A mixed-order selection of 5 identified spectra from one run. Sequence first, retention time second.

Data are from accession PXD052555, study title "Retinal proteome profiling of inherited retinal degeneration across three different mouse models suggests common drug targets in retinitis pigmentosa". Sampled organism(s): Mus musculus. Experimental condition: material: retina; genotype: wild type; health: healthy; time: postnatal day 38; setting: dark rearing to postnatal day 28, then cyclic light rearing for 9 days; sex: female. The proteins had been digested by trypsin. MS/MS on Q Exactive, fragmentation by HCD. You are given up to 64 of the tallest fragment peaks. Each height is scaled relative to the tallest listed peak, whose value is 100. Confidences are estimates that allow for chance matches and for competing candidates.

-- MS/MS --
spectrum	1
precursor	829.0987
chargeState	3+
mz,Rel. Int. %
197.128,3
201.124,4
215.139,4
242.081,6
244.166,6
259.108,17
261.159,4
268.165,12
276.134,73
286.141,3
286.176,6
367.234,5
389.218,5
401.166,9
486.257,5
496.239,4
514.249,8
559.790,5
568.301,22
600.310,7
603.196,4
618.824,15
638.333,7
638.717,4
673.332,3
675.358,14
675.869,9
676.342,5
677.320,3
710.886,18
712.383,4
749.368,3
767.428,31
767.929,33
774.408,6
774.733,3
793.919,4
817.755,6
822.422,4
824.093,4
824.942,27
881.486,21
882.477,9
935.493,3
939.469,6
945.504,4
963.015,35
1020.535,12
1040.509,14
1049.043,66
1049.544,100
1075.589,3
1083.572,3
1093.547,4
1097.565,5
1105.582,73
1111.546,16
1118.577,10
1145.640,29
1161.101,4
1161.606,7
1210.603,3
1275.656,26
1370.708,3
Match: FQIGDYLDIAITPPNRAPPSSGR 0.99
Peak assignments: 600.310 y6; 568.301 y11^2; 618.824 y12^2; 710.886 y14^2; 767.428 y15^2; 824.942 y16^2; 881.486 y17^2; 963.015 y18^2; 1020.535 y19^2; 1049.043 y20^2; 1105.582 y21^2; 276.134 b2; 389.218 b3; 1118.577 y11-NH3; 559.790 y11-NH3^2; 1161.101 y22-NH3^2; 259.108 b2-NH3; 197.128 internal IT-H2O; 215.139 internal IT; 268.165 internal AIT-H2O; 286.141 internal IGD; 286.176 internal AIT; 767.929 y15^2 iso1; 1049.544 y20^2 iso1; 1161.606 y22-NH3^2 iso1
RT (min): 112.4

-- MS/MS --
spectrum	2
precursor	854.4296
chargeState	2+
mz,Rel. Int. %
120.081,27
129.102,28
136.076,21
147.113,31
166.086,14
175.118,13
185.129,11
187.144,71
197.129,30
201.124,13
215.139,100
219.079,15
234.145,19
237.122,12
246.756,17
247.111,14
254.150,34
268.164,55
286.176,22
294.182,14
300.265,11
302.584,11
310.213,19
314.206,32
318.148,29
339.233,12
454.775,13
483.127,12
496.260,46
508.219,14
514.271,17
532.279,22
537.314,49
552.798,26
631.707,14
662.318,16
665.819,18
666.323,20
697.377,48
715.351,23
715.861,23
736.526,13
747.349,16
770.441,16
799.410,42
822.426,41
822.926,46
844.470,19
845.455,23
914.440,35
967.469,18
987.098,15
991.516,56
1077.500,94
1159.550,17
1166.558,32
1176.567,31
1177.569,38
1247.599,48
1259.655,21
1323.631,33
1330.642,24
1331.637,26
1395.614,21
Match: TLVM[Oxidation]AVYDFDRFSK 0.90
Peak assignments: 147.113 y1; 234.145 y2; 537.314 y4; 799.410 y6; 914.440 y7; 1077.500 y8; 1176.567 y9; 1247.599 y10; 747.349 y12^2; 215.139 b2; 314.206 b3; 532.279 b5; 129.102 y1-H2O; 1159.550 y9-NH3; 1330.642 y11-CH4SO; 197.129 b2-H2O; 514.271 b5-H2O; 187.144 a2; 822.426 parent-CH4SO^2; 318.148 internal VM[Oxidation]A; 120.081 immonium F; 136.076 immonium Y; 822.926 parent-CH4SO^2 iso1; 1177.569 y9 iso1; 1331.637 y11-CH4SO iso1
RT (min): 106.9

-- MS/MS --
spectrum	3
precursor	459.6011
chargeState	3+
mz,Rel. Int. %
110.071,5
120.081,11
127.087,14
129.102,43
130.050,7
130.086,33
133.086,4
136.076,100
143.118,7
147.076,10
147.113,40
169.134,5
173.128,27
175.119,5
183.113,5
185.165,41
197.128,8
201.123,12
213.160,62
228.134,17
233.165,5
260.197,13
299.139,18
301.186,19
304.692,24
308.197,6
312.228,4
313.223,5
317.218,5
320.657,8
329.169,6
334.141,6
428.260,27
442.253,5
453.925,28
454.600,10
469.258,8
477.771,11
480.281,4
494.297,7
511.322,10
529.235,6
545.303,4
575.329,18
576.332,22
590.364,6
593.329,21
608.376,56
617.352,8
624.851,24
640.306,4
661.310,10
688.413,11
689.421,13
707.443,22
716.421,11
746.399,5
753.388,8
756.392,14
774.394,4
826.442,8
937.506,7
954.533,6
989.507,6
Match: KGERADLIAYLK 0.99
Peak assignments: 147.113 y1; 260.197 y2; 494.297 y4; 624.851 y11^2; 329.169 b6^2; 442.253 b8^2; 954.533 b9; 477.771 b9^2; 129.102 y1-H2O; 130.086 y1-NH3; 640.306 b6-NH3; 320.657 b6-NH3^2; 753.388 b7-NH3; 937.506 b9-NH3; 469.258 b9-NH3^2; 453.925 parent-NH3^3; 136.076 immonium Y
Another precursor seems to contribute: IVVPPLPGK (2+, m/z 460.30): 213.160 b2; 301.186 y3; 312.228 b3; 511.322 y5; 608.376 y6; 707.443 y7
RT (min): 70.2

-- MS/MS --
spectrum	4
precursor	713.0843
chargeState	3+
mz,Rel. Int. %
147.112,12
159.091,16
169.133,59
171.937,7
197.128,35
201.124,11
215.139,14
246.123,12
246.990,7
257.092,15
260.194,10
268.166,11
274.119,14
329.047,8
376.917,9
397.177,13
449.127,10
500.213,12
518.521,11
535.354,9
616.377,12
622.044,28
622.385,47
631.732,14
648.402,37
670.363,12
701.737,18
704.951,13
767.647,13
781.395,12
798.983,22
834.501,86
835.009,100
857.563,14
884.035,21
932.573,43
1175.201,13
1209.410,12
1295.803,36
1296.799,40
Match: WSPVASTLPELVQRLVTIK 0.99
Peak assignments: 147.112 y1; 260.194 y2; 857.563 y7; 535.354 y9^2; 1295.803 y11; 648.402 y11^2; 704.951 y12^2; 798.983 y14^2; 834.501 y15^2; 884.035 y16^2; 932.573 y17^2; 622.044 y17^3; 274.119 b2; 246.123 a2; 268.166 internal PVA; 159.091 immonium W; 835.009 y15^2 iso1; 1296.799 y11 iso1
RT (min): 116.3

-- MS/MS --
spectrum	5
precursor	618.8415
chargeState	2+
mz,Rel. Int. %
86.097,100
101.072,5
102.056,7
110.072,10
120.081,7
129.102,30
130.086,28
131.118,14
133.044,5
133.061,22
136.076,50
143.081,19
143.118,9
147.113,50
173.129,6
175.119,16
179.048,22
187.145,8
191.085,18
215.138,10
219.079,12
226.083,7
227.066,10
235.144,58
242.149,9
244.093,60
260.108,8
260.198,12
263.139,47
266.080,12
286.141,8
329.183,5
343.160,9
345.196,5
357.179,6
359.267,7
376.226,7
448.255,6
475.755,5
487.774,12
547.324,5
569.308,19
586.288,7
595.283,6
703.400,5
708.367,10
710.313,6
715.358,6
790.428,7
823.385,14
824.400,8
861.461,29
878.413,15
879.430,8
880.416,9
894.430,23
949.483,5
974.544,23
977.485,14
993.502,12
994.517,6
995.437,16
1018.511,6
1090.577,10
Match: VYIAC[Carbamidomethyl]RDVLK 0.99
Peak assignments: 147.113 y1; 260.198 y2; 359.267 y3; 790.428 y6; 861.461 y7; 974.544 y8; 487.774 y8^2; 569.308 y9^2; 263.139 b2; 376.226 b3; 878.413 b7; 977.485 b8; 1090.577 b9; 129.102 y1-H2O; 130.086 y1-NH3; 235.144 a2; 86.097 immonium L/I; 133.044 immonium C(cam); 136.076 immonium Y
RT (min): 51.9